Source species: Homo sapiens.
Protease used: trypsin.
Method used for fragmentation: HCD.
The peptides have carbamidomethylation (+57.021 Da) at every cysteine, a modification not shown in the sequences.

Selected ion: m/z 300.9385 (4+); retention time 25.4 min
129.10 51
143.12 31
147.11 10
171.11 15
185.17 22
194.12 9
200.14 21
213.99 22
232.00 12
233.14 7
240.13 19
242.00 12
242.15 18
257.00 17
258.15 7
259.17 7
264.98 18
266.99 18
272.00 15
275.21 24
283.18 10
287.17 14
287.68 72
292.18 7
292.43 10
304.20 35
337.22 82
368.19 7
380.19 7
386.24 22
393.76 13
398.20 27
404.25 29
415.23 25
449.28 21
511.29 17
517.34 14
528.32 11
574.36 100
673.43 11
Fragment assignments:
| m/z | ion |
|---|---|
| 129.10 | y1-H2O |
| 143.12 | internal GI-CO |
| 147.11 | y1 |
| 171.11 | internal GI |
| 200.14 | b2 |
| 240.13 | internal EK-H2O |
| 242.15 | internal QL |
| 258.15 | internal EK |
| 259.17 | y4^2 |
| 275.21 | y2 |
| 287.17 | b3 |
| 287.68 | y5^2 |
| 337.22 | y6^2 |
| 386.24 | y3-H2O |
| 393.76 | y7^2 |
| 398.20 | b4-NH3 |
| 404.25 | y3 |
| 415.23 | b4 |
| 449.28 | y8-NH3^2 |
| 511.29 | b5-NH3 |
| 517.34 | y4 |
| 528.32 | b5 |
| 574.36 | y5 |
| 673.43 | y6 |
Peptide candidates:
1. KASQLVGIEKK	99%
PTMs: none
Precursor error: +0.9 ppm
Share of listed intensity explained: 74%
Source protein: Ubiquitin-conjugating enzyme E2 T (UBE2T, Q9NPD8)
Position in protein: 182-192
Species: Homo sapiens
Observed mass: 1199.725 Da
Order taken from the database: K1-A2